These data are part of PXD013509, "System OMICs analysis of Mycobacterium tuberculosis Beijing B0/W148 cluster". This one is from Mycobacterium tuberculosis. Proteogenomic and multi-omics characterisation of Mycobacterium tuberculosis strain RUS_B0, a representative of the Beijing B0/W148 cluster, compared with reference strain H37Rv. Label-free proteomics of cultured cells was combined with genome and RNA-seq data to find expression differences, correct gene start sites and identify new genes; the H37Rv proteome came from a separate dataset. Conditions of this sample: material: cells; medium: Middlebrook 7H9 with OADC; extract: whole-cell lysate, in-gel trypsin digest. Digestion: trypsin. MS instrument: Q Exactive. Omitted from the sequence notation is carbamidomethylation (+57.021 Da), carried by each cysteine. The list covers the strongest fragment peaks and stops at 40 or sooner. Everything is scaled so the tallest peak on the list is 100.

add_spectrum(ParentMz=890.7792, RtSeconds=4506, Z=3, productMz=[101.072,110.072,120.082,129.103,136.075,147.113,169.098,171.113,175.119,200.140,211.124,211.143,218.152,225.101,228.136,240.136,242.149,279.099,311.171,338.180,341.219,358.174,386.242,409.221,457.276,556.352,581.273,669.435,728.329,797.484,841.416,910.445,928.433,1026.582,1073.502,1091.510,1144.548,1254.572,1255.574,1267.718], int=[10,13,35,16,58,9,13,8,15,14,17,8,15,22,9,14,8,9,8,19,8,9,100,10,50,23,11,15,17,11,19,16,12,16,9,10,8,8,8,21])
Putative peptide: SHLAGDFLSYYDQFTQQIVAPAAK - confident
Error: +1.2 ppm; Share of listed intensity explained: 89%; Bond coverage: 16 of 23; Protein: Uncharacterized protein Rv1362c (Rv1362c, P9WM01); Protein positions: 130-153; Organism: Mycobacterium tuberculosis; Precursor neutral mass: 2669.316 Da; Residues whose order the peaks leave open: S1-H2, G5-D6, S9-Y10, D12-F14, T15-Q16, P21-A22
Fragment assignments: immonium Q at 101.072, immonium H at 110.072, immonium F at 120.082, y1-18 at 129.103, immonium Y at 136.075, y1 at 147.113, internal AP at 169.098, internal VA at 171.113, y2-18 at 200.140, y2 at 218.152, b2 at 225.101, internal APA at 240.136, internal QI at 242.149, internal YD at 279.099, internal APAA at 311.171, b3 at 338.180, internal QIV at 341.219, internal TQQ at 358.174, y4 at 386.242, b4 at 409.221, y5 at 457.276, y6 at 556.352, b6 at 581.273, y7 at 669.435, b7 at 728.329, y8 at 797.484, b8 at 841.416, b9-18 at 910.445, b16-18(2+) at 928.433, y10 at 1026.582, b10-18 at 1073.502, b10 at 1091.510, b11 at 1254.572, b11 iso1 at 1255.574